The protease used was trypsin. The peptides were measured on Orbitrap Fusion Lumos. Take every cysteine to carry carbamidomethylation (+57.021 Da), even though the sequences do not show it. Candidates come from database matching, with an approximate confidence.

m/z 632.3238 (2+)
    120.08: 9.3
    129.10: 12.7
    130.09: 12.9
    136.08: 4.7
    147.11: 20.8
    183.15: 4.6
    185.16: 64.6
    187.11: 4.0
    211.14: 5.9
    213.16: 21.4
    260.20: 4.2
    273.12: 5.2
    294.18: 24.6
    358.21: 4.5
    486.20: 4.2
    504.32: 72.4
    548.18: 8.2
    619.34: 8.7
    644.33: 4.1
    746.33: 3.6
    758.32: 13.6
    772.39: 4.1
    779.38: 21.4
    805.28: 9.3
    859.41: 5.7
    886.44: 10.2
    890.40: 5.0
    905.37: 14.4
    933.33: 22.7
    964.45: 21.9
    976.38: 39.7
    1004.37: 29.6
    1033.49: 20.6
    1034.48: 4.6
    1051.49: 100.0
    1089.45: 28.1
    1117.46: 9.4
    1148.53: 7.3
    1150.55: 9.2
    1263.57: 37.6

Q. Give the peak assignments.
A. 147.11: y1 +K, 294.18: y2 +F, 504.32: y4 +PI, 619.34: y5 +D, 779.38: y6 +C, 964.45: y8 +GQ, 1051.49: y9 +S, 1150.55: y10 +V, 213.16: b2 +IV, 129.10: y1-H2O, 130.09: y1-NH3, 185.16: a2, 183.15: internal PI-CO, 187.11: internal VS, 211.14: internal PI, 273.12: internal SGQ, 358.21: internal PIF, 486.20: internal CDPI, 120.08: imm. F

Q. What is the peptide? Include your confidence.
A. IVSGQCDPIFK
Estimated confidence: confident, 99%

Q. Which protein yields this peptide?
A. CHK kinase-like domain-containing protein (g.38513, A0A1B6F250, Cuerna arida), residues 367 to 377.